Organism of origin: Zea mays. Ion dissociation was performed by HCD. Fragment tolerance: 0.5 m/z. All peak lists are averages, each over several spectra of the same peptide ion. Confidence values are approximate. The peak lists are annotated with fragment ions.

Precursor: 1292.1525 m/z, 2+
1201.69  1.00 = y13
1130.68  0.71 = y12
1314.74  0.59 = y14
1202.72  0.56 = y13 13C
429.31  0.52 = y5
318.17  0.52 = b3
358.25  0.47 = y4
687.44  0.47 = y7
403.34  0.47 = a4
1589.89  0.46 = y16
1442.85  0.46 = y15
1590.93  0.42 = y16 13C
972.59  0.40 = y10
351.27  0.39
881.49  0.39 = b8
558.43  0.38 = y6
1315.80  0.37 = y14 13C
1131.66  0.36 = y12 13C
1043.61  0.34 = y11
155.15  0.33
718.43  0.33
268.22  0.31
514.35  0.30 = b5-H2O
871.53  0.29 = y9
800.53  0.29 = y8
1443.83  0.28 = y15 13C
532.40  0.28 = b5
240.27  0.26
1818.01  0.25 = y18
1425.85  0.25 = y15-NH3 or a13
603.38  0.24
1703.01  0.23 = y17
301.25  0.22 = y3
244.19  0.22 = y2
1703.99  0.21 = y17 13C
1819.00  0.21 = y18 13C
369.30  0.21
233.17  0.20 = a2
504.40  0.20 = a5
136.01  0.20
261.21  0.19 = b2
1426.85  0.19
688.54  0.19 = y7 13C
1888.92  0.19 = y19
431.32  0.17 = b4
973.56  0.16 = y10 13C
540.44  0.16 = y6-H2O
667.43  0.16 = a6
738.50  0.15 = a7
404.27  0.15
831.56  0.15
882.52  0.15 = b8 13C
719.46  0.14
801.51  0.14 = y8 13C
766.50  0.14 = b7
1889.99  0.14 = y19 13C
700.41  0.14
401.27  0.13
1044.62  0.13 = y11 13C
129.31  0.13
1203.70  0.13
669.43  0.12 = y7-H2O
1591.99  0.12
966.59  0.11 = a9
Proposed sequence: YPGITYADLFQLASATAIEEAGGPK
Match confidence: almost certain, 99%
PTMs: none; Formula: C118H179N27O38; Monoisotopic mass: 2582.2904 Da; Bond coverage: 22 of 24; Order not shown by the fragments: Y1-P2, P24-K25